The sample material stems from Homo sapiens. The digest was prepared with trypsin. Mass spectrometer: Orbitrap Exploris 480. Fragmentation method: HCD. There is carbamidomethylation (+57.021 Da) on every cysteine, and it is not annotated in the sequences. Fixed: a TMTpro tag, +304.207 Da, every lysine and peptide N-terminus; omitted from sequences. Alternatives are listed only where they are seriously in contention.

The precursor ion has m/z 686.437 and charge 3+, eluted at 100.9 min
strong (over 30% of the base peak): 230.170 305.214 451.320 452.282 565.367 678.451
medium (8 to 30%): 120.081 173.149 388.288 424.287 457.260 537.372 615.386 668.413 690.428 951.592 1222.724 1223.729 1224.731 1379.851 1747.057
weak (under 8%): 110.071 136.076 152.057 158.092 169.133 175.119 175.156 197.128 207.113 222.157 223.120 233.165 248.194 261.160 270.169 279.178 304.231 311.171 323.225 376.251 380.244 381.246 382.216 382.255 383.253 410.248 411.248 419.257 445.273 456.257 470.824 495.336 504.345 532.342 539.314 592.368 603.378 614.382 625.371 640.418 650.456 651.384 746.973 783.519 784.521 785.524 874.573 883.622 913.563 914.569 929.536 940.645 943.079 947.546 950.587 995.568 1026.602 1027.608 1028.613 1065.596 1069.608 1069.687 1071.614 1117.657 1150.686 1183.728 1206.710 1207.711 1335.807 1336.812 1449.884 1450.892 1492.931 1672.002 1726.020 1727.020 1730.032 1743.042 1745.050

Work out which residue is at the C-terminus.
Lysine, K.

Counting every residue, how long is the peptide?
10 residues long.

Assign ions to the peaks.
451.320	y1
883.622	y2
940.645	y3
470.824	y3(2+)
1069.687	y4
1183.728	y5
592.368	y5(2+)
1379.851	y7
690.428	y7(2+)
1492.931	y8
746.973	y8(2+)
452.282	b1
565.367	b2
678.451	b3
874.573	b5
1117.657	b7
424.287	a1
537.372	a2
650.456	a3
311.171	int. PVN
929.536	int. PVNEGK
120.081	imm(F)
305.214	intact tag

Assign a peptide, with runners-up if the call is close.
#1 FILPVNEGKK	99%